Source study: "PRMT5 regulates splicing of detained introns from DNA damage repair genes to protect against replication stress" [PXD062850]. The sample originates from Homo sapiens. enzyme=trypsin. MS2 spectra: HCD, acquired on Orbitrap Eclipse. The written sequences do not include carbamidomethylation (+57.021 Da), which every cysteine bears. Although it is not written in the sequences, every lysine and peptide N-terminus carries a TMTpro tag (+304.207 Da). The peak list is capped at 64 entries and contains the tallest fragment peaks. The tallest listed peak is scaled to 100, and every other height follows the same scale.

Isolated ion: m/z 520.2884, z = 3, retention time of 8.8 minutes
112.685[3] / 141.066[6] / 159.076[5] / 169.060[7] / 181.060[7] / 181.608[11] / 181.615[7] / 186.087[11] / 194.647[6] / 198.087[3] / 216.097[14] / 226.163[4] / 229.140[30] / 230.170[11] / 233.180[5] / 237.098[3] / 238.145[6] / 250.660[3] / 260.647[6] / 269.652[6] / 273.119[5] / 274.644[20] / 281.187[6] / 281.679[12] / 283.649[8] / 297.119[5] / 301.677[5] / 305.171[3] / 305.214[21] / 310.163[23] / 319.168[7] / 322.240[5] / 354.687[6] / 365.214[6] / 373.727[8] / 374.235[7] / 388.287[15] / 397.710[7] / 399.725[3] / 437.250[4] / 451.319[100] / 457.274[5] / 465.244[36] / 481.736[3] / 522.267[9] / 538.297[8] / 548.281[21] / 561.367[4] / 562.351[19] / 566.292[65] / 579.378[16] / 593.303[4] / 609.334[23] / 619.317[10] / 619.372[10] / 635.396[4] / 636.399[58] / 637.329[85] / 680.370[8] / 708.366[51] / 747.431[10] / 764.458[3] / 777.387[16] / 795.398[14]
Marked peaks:
- y1, 451.319
- b3, 637.329
- b2, 566.292
- y3, 636.399
- b4, 708.366
- b1, 465.244
- a3, 609.334
- tag ion, 305.214
- b2-H2O, 548.281
- y2-NH3, 562.351
- y2, 579.378
- b5-H2O, 777.387
- b5, 795.398
- internal-SQ, 216.097
- y2-NH3++, 281.679
- internal-QG, 186.087
- b3-H2O, 619.317
- y4-NH3, 747.431
- y3-NH3, 619.372
- a4, 680.370
- a2, 538.297
- internal-AS-H2O, 141.066
- internal-SQG, 273.119
- internal-AS, 159.076
- y2-H2O, 561.367
- a1, 437.250
- y1++, 226.163
- internal-SQ-H2O, 198.087
- y4, 764.458
Likeliest peptide: CTAASQGQK 99%
PTMs: only the fixed ones
Mass error: +0.2 ppm
Explained intensity: 70%
Backbone bonds with an ion: 8 of 8